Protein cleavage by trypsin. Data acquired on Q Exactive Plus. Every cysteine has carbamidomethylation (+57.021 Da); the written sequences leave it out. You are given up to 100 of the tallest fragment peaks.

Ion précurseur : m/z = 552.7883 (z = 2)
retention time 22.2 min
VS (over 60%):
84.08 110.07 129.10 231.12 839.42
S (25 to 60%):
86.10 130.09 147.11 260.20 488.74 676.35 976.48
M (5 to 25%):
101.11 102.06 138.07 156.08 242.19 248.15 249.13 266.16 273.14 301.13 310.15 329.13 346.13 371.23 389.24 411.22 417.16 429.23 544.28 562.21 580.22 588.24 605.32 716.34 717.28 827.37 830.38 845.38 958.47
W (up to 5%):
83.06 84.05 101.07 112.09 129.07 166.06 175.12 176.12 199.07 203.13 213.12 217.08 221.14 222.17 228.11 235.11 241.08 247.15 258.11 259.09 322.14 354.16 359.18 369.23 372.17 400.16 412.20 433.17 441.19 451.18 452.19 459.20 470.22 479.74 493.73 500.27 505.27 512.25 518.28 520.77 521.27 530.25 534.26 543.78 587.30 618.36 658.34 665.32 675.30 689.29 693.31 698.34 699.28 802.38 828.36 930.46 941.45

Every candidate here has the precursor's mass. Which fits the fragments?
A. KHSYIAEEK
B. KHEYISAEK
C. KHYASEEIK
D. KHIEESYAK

C, that is, KHYASEEIK. The b and y ion matches total 7 for A, 7 for B, 17 for C and 7 for D.

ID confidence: very strong
Assignments: y1 147.11 | y2 260.20 | y3 389.24 | y4 518.28 | y5 605.32 | y6 676.35 | y7 839.42 | y8 976.48 | y8^2+ 488.74 | b2 266.16 | b3 429.23 | b4 500.27 | b5 587.30 | b6 716.34 | b7 845.38 | b8 958.47 | b8^2+ 479.74 | y1-H2O 129.10 | y1-NH3 130.09 | y2-H2O 242.19 | y3-H2O 371.23 | y6-H2O 658.34 | b2-H2O 248.15 | b2-NH3 249.13 | b3-H2O 411.22 | b3-NH3 412.20 | b7-H2O 827.37 | b7-NH3 828.36 | a1 101.11 | precursor-H2O^2+ 543.78 | precursor-NH3^2+ 544.28 | internal SE-H2O 199.07 | internal SE 217.08 | internal YA 235.11 | internal EE-H2O 241.08 | internal EE 259.09 | internal HY-CO 273.14 | internal HY 301.13 | internal YAS 322.14 | internal SEE 346.13 | internal HYA 372.17 | internal ASEE 417.16 | internal YASE 451.18 | internal HYAS 459.20 | immonium E-H2O 84.05 | immonium K-NH3 84.08 | immonium L/I 86.10 | immonium E 102.06 | immonium H 110.07